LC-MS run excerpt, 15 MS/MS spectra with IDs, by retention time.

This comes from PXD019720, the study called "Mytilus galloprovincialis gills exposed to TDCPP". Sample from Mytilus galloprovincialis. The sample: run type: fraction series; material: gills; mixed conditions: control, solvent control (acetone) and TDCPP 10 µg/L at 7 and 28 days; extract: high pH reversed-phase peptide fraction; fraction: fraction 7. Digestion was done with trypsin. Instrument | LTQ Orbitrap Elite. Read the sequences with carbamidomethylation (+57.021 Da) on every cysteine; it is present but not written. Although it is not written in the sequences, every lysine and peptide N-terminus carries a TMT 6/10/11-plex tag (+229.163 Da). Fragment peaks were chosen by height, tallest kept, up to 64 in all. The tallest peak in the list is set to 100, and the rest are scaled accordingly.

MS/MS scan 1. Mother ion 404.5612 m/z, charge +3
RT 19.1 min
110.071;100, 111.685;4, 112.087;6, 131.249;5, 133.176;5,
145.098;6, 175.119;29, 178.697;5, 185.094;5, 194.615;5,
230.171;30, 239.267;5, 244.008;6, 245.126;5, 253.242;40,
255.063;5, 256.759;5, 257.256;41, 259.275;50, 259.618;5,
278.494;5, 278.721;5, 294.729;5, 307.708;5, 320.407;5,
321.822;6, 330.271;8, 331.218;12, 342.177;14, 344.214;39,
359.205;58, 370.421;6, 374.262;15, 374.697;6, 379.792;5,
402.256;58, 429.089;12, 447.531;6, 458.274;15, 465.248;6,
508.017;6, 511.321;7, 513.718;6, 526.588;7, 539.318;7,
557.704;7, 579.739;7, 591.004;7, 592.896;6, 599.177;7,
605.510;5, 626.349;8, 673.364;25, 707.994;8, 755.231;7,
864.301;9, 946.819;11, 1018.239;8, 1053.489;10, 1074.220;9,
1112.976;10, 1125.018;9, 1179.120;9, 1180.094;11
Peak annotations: 110.071 = H immonium, 112.087 = R-NH3 immonium, 175.119 = y1, 185.094 = PS internal, 230.171 = intact tag, 245.126 = y2-NH3, 331.218 = b1, 342.177 = y3-NH3, 359.205 = y3, 374.262 = a2, 402.256 = b2, 458.274 = y4, 511.321 = a3, 539.318 = b3, 626.349 = b4, 673.364 = y6
Top candidate: TAHSQVPSR
Chance of being right: 99%
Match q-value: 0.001
Precursor neutral mass: 1210.662 Da

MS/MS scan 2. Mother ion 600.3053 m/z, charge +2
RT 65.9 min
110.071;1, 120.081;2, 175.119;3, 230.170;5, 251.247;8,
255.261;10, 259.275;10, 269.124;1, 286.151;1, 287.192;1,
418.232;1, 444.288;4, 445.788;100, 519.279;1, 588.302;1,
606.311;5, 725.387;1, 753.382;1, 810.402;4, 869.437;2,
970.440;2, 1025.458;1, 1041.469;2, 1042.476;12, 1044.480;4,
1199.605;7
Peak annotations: 120.081 = F immonium, 175.119 = y1, 230.170 = intact tag, 286.151 = y2-NH3, 287.192 = b1, 418.232 = b2, 519.279 = b3, 588.302 = b4-H2O, 606.311 = b4, 725.387 = a5, 753.382 = b5, 810.402 = b6, 1199.605 = parent
Top candidate: GMTSFGSQR
Chance of being right: 90%
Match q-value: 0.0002
Precursor neutral mass: 1198.596 Da

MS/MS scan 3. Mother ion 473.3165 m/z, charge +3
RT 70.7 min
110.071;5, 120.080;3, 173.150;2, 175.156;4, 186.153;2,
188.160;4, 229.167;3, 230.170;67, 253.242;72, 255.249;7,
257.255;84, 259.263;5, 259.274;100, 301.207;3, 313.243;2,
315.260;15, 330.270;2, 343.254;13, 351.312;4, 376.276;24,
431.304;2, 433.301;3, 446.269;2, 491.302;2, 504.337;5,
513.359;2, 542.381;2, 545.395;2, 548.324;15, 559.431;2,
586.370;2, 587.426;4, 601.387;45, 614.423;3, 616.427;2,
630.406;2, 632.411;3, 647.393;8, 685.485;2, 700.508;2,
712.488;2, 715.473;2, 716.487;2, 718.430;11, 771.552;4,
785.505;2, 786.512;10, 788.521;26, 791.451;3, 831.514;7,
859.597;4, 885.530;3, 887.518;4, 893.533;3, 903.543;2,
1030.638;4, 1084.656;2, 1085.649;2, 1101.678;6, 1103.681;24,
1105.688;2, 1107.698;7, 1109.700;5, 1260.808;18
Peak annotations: 230.170 = intact tag, 376.276 = y1, 491.302 = y2, 548.324 = y3, 559.431 = a1, 587.426 = b1, 647.393 = y4, 700.508 = b2, 718.430 = y5, 771.552 = b3, 831.514 = y6
Top candidate: KIAVGDK
Chance of being right: 90%
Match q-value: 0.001
Precursor neutral mass: 1416.928 Da

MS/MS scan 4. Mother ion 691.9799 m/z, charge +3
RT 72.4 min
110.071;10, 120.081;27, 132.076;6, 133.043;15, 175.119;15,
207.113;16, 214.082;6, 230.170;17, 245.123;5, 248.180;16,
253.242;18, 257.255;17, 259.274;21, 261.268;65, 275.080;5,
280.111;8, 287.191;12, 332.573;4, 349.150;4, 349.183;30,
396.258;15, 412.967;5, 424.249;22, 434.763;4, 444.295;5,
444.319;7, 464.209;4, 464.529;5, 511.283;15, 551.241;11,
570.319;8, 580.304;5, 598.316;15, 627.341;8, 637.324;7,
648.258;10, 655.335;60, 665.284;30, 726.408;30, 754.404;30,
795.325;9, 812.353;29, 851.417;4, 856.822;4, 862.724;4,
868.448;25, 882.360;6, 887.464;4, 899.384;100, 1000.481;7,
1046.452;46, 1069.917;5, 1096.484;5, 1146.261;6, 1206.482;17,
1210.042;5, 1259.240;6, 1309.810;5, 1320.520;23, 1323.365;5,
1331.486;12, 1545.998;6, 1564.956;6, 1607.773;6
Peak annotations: 110.071 = H immonium, 120.081 = F immonium, 133.043 = C(cam) immonium, 175.119 = y1, 230.170 = intact tag, 245.123 = y2-NH3, 275.080 = NC internal, 287.191 = b1, 349.150 = SFN internal, 349.183 = y3, 396.258 = a2, 424.249 = b2, 464.209 = y4, 511.283 = b3, 551.241 = y5, 570.319 = a4, 580.304 = b4-H2O, 598.316 = b4, 627.341 = a5, 637.324 = b5-H2O, 648.258 = y6-NH3, 655.335 = b5, 665.284 = y6, 726.408 = a6, 754.404 = b6, 795.325 = y7-NH3, 812.353 = y7, 851.417 = b7-NH3, 868.448 = b7, 882.360 = y8-NH3, 899.384 = y8, 1046.452 = y9, 1206.482 = y10, 1320.520 = y11
Top candidate: GHSSGVNCFSFNSDSSR
Chance of being right: 99%
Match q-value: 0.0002
Precursor neutral mass: 2072.918 Da

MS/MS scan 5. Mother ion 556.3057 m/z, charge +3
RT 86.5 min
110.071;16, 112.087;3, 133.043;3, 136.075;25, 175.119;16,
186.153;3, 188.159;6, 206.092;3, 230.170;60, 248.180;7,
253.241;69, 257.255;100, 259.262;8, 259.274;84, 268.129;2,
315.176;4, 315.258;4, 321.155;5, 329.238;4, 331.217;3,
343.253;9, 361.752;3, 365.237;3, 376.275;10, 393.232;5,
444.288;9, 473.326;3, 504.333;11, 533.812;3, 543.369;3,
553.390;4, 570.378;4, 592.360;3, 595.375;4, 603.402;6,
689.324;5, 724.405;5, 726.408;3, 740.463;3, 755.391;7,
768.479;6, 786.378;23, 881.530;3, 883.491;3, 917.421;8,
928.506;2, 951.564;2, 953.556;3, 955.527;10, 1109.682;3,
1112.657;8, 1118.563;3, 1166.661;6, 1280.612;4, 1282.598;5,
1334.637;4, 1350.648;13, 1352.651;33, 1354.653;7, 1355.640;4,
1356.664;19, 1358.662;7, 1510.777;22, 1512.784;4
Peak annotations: 112.087 = R-NH3 immonium, 136.075 = Y immonium, 175.119 = y1, 230.170 = intact tag, 321.155 = y2-NH3, 365.237 = a1, 393.232 = b1, 689.324 = y5, 786.378 = y6, 881.530 = b3, 917.421 = y7, 1166.661 = b6
Top candidate: YKMPSTYYR
Chance of being right: 90%
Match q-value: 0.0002
Precursor neutral mass: 1665.895 Da

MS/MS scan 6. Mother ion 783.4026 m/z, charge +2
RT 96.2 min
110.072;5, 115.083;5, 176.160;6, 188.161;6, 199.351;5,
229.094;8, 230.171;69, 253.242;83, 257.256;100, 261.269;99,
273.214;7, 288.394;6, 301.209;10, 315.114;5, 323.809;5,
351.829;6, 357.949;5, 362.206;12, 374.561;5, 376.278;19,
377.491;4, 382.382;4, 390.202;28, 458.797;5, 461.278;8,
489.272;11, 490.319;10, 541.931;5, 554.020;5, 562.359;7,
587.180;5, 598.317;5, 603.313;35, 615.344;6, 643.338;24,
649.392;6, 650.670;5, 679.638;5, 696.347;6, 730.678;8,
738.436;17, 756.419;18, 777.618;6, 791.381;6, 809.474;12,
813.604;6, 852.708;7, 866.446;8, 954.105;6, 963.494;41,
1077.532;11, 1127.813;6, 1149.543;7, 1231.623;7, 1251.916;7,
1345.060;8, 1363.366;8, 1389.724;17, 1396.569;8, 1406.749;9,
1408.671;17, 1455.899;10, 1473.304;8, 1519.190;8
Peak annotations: 230.171 = intact tag, 315.114 = PGC internal, 362.206 = a1, 376.278 = y1, 390.202 = b1, 461.278 = a2, 489.272 = b2, 562.359 = y2, 603.313 = b3, 649.392 = y3, 866.446 = y5, 963.494 = y6, 1077.532 = y7
Top candidate: CVNPGCSWK
Chance of being right: 99%
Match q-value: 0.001
Precursor neutral mass: 1564.791 Da

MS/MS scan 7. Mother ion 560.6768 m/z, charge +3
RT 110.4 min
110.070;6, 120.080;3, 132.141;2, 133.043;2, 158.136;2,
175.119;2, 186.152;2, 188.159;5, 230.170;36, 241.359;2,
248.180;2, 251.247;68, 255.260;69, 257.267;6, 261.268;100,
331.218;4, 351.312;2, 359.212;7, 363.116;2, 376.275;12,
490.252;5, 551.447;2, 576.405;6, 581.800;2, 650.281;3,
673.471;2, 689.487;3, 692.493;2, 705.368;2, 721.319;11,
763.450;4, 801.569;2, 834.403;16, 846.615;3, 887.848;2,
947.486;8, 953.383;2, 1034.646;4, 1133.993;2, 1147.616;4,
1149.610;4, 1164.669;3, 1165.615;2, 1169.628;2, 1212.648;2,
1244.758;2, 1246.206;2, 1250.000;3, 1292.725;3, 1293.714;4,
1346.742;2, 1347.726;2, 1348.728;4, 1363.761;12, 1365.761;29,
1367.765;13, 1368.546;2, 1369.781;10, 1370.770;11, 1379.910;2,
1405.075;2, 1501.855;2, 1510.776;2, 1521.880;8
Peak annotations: 133.043 = C(cam) immonium, 230.170 = intact tag, 331.218 = a1, 359.212 = b1, 376.275 = y1, 490.252 = b2, 650.281 = b3, 721.319 = b4, 834.403 = b5, 846.615 = y3, 947.486 = b6
Top candidate: EMCALLKK
Chance of being right: 90%
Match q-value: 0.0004
Precursor neutral mass: 1679.009 Da

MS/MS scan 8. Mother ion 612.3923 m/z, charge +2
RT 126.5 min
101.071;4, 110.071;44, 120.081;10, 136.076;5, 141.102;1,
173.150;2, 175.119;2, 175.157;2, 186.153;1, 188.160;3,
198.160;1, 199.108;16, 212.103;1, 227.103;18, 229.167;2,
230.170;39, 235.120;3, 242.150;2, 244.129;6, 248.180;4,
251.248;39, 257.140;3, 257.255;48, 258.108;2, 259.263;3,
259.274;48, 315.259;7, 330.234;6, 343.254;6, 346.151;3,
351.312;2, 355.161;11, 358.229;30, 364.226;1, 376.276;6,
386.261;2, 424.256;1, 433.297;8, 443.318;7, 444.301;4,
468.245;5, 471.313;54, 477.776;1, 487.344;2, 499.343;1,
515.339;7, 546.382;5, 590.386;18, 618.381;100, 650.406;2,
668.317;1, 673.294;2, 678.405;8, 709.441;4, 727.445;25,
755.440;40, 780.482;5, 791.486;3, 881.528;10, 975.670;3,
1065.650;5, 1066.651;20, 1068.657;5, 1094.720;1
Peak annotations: 136.076 = Y immonium, 230.170 = intact tag, 315.259 = a1, 343.254 = b1, 376.276 = y1, 433.297 = y2, 444.301 = b2, 487.344 = a3, 515.339 = b3, 546.382 = y3, 650.406 = a4, 678.405 = b4, 709.441 = y4, 780.482 = y5, 791.486 = b5, 881.528 = y6
Top candidate: ITAYLGK
Chance of being right: 90%
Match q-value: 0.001
Precursor neutral mass: 1222.770 Da

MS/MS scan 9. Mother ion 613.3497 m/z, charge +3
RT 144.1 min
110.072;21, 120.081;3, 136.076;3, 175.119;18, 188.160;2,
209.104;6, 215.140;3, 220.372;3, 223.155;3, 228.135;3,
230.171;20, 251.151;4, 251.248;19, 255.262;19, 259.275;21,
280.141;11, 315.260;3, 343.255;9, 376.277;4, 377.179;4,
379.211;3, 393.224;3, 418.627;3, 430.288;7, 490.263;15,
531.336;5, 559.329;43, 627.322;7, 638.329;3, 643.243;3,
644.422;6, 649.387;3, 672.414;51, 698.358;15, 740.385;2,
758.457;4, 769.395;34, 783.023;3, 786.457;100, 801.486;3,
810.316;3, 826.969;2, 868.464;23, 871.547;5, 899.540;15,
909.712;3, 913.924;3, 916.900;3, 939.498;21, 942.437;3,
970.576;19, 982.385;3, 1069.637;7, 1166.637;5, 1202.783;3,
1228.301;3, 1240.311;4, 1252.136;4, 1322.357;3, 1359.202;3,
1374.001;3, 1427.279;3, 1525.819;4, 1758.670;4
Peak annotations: 110.072 = H immonium, 175.119 = y1, 209.104 = AH internal, 223.155 = HI-CO internal, 228.135 = LN internal, 230.171 = intact tag, 251.151 = HI internal, 280.141 = AAH internal, 315.260 = a1, 343.255 = b1, 377.179 = y3, 379.211 = VAAH internal, 393.224 = AAHI internal, 430.288 = b2, 490.263 = y4, 531.336 = a3, 559.329 = b3, 627.322 = y5, 644.422 = a4, 672.414 = b4, 698.358 = y6, 758.457 = a5, 769.395 = y7, 786.457 = b5, 868.464 = y8, 871.547 = a6, 899.540 = b6, 939.498 = y9, 970.576 = b7, 1069.637 = b8, 1166.637 = y11
Top candidate: ISELNLAVAAHISDR
Chance of being right: 99%
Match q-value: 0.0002
Precursor neutral mass: 1837.027 Da

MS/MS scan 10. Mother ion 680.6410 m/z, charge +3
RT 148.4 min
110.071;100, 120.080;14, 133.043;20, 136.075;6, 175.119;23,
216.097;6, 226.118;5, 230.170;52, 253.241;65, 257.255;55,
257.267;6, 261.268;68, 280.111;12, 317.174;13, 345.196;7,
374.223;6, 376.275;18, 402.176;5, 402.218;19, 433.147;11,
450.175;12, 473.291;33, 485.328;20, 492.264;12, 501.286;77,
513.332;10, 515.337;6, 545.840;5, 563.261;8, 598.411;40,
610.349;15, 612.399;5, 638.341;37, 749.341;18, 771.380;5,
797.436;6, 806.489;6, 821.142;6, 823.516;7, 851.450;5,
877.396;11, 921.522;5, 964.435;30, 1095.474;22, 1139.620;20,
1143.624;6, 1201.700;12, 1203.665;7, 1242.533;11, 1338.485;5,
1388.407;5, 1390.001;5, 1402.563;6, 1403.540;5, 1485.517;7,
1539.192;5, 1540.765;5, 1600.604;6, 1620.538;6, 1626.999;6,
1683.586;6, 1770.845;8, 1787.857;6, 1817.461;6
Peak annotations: 110.071 = H immonium, 120.080 = F immonium, 133.043 = C(cam) immonium, 175.119 = y1, 216.097 = SQ internal, 230.170 = intact tag, 345.196 = b1, 374.223 = a2, 402.176 = SQW internal, 402.218 = b2, 433.147 = y3-NH3, 450.175 = y3, 473.291 = a3, 501.286 = b3, 563.261 = y4, 610.349 = a4, 638.341 = b4, 749.341 = y5, 877.396 = y6, 964.435 = y7, 1095.474 = y8, 1242.533 = y9, 1402.563 = y10
Top candidate: DGVHCFMSQWLCDR
Chance of being right: 99%
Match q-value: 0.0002
Precursor neutral mass: 2038.901 Da

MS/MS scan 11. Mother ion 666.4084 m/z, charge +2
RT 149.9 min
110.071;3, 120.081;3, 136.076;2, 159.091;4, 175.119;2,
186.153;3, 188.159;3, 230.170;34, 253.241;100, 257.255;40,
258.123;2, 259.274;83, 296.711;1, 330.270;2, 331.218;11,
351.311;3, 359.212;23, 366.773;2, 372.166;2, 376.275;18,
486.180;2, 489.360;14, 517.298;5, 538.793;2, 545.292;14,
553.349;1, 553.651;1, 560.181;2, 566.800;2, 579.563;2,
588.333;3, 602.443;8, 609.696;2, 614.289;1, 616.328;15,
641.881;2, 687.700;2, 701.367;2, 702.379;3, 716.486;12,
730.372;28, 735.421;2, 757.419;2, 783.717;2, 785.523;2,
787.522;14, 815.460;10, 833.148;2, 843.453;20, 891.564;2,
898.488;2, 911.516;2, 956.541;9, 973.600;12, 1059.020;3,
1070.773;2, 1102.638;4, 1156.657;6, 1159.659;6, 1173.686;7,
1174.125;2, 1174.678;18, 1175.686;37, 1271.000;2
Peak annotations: 159.091 = W immonium, 230.170 = intact tag, 331.218 = a1, 359.212 = b1, 372.166 = WAN internal, 376.275 = y1, 489.360 = y2, 517.298 = a2, 545.292 = b2, 588.333 = a3, 602.443 = y3, 616.328 = b3, 702.379 = a4, 716.486 = y4, 730.372 = b4, 787.522 = y5, 815.460 = a5, 843.453 = b5, 956.541 = b6, 973.600 = y6
Top candidate: EWANLLK
Chance of being right: 99%
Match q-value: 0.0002
Precursor neutral mass: 1330.802 Da

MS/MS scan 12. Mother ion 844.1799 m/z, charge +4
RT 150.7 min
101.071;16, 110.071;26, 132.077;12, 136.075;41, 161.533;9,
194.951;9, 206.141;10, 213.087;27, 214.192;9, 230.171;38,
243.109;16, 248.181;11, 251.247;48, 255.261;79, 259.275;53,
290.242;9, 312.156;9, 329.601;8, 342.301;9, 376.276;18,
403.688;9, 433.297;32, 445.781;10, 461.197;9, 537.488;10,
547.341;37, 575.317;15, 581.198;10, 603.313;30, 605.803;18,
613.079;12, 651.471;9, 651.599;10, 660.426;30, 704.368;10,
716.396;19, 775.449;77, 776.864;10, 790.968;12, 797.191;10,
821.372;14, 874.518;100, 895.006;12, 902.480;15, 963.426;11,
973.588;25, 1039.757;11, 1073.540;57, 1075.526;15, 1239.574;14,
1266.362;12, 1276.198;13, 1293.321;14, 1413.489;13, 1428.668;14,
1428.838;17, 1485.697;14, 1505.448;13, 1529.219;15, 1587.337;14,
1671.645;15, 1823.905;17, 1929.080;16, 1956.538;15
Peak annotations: 101.071 = Q immonium, 110.071 = H immonium, 136.075 = Y immonium, 213.087 = PD internal, 230.171 = intact tag, 243.109 = NQ internal, 312.156 = PDV internal, 376.276 = y1, 433.297 = y2, 547.341 = y3, 575.317 = a3, 603.313 = b3, 605.803 = b8²⁺, 660.426 = y4, 716.396 = b4, 775.449 = y5, 874.518 = y6, 902.480 = b5, 973.588 = y7, 1073.540 = b7
Top candidate: NCVIWGNHSSTQYPDVNQAVVDLNGK
Chance of being right: 99%
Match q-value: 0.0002
Precursor neutral mass: 3372.690 Da

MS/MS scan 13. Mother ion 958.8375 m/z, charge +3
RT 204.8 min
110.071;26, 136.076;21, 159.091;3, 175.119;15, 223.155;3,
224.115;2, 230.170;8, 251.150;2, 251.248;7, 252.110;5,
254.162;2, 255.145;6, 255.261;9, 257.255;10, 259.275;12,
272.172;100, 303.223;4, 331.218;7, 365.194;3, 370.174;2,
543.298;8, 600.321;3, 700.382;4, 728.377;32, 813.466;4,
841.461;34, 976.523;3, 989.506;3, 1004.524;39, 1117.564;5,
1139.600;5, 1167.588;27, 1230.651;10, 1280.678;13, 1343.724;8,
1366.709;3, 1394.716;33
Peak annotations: 110.071 = H immonium, 136.076 = Y immonium, 159.091 = W immonium, 175.119 = y1, 223.155 = HI-CO internal, 224.115 = NH-CO internal, 230.170 = intact tag, 251.150 = HI internal, 252.110 = NH internal, 254.162 = y2-H2O, 255.145 = y2-NH3, 272.172 = y2, 303.223 = a1, 331.218 = b1, 365.194 = INH internal, 370.174 = y3-NH3, 543.298 = b3, 600.321 = b4, 700.382 = a5, 728.377 = b5, 813.466 = a6, 841.461 = b6, 989.506 = y8, 1004.524 = b7, 1117.564 = y9, 1139.600 = a8, 1167.588 = b8, 1230.651 = y10, 1280.678 = b9, 1343.724 = y11, 1394.716 = b10
Top candidate: TPDGQLYYINHILQTTTWIDPR
Chance of being right: 99%
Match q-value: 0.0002
Precursor neutral mass: 2873.491 Da

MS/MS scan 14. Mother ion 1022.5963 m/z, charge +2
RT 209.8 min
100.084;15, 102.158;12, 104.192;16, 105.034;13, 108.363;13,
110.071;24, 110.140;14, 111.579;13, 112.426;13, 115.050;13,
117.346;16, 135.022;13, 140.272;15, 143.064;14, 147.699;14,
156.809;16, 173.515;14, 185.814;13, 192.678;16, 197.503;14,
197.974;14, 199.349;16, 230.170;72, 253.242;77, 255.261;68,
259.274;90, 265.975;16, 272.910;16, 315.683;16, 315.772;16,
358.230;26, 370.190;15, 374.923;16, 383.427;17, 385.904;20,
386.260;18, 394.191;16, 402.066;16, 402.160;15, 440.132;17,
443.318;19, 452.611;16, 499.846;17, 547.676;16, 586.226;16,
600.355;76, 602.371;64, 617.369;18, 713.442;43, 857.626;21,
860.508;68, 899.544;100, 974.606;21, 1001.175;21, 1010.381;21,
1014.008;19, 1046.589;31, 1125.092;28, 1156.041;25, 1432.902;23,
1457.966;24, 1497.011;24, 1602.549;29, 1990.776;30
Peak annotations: 230.170 = intact tag, 358.230 = b1, 443.318 = a2, 600.355 = b3, 602.371 = y3, 713.442 = b4, 860.508 = b5, 899.544 = y6, 1046.589 = b6
Top candidate: QLEIFWVPLSPEK
Chance of being right: 98%
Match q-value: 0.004
Precursor neutral mass: 2043.178 Da

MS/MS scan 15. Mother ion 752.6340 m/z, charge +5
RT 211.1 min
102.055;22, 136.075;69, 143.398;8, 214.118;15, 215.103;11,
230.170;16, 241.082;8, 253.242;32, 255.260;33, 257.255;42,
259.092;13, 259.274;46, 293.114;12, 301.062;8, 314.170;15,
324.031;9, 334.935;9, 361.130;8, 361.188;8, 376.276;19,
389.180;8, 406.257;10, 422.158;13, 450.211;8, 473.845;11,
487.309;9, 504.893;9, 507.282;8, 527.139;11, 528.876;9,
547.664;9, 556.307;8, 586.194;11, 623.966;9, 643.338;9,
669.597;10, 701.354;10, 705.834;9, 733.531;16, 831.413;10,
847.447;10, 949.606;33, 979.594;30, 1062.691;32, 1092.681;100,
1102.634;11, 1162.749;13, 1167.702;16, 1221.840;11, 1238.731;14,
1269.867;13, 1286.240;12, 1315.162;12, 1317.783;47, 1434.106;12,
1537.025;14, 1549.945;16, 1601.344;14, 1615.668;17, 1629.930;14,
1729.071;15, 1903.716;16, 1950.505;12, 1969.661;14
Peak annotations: 102.055 = E immonium, 136.075 = Y immonium, 230.170 = intact tag, 314.170 = VVD internal, 376.276 = y1, 389.180 = PGAY internal, 422.158 = YEE internal, 733.531 = y2, 949.606 = y4, 979.594 = b5, 1062.691 = y5, 1092.681 = b6, 1317.783 = b9
Top candidate: KTGAYLPGAYEEVVDVVNAYVLTDKK
Chance of being right: 90%
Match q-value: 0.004
Precursor neutral mass: 3758.134 Da